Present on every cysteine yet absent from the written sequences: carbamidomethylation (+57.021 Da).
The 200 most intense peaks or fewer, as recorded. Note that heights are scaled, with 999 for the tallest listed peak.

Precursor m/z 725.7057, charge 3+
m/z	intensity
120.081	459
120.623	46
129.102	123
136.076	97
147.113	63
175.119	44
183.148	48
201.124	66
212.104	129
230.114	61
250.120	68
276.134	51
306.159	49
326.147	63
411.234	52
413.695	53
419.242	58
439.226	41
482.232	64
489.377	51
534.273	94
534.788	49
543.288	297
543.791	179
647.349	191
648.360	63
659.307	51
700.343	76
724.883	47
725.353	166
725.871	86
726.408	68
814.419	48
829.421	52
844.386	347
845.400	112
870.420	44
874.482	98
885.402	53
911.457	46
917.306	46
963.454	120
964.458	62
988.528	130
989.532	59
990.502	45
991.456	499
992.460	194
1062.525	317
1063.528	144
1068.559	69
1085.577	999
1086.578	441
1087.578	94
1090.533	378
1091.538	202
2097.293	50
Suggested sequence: VRNASGDSGFVPNNILDIMR
ID confidence: 99%
PTMs: none; Chemical formula: C92H151N29O30S; Error: +2.3 ppm; Bond coverage: 11 of 19; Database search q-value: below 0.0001; Order not fixed by the main ion series: V1-D7, S8-G9, N14-I15
Annotation:
b_2-NH3^2+: 120.081
y_1: 175.119
int. PN: 212.104
y_2: 306.159
int. PNN: 326.147
b_9-H2O^2+: 413.695
y_3: 419.242
int. PNNI: 439.226
y_4: 534.273
y_9-NH3^2+: 534.788
y_9^2+: 543.288
y_9^2+ isotope: 543.791
y_5: 647.349
b_7: 700.343
b_9: 844.386
b_17-NH3^2+: 870.420
y_7: 874.482
y_8: 988.528
y_8 isotope: 989.532
b_10: 991.456
b_10 isotope: 992.460
a_11: 1062.525
a_11 isotope: 1063.528
y_9-NH3: 1068.559
y_9: 1085.577
y_9 isotope: 1086.578
y_9 2nd isotope: 1087.578
b_11: 1090.533
b_11 isotope: 1091.538

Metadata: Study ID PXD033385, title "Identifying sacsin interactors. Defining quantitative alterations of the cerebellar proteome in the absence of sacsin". Species in the dataset: Homo sapiens and Mus musculus. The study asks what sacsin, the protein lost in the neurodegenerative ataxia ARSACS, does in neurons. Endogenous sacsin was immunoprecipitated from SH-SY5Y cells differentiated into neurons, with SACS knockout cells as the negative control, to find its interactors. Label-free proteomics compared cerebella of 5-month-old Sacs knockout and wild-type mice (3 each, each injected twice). The protease here was trypsin. The fragmentation method was HCD.